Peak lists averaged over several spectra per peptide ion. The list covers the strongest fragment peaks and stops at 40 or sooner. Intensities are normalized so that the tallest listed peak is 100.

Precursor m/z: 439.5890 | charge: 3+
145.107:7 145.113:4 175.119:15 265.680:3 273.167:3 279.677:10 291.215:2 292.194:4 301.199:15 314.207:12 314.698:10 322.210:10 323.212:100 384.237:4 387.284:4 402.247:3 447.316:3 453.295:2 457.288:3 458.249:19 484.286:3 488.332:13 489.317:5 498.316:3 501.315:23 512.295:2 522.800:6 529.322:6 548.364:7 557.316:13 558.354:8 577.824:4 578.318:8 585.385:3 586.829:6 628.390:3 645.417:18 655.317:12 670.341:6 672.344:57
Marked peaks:
145.107,whole tag
175.119,y1
265.680,y3-H2O(2+)
273.167,b1
314.207,y4-H2O(2+)
314.698,y4-NH3(2+)
323.212,y4(2+)
447.316,y2
458.249,b3
522.800,y8(2+)
529.322,a4
548.364,y3
557.316,b4
628.390,y4-NH3
645.417,y4
655.317,b5-NH3
672.344,b5
Peptide candidates:
  [+144.1021]-QANVDPTK[+144.1021]R (confidence 99%)
PTMs: an iTRAQ 4-plex tag on the N-terminus and an iTRAQ 4-plex tag on K8
Molecular formula: C50[13C]6H97N17[15N]2O17
Calculated monoisotopic mass: 1315.7452 Da
Residues the ladder does not order: A2-N3

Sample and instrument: Organism of origin: Plasmodium falciparum. Peptides were fragmented with HCD.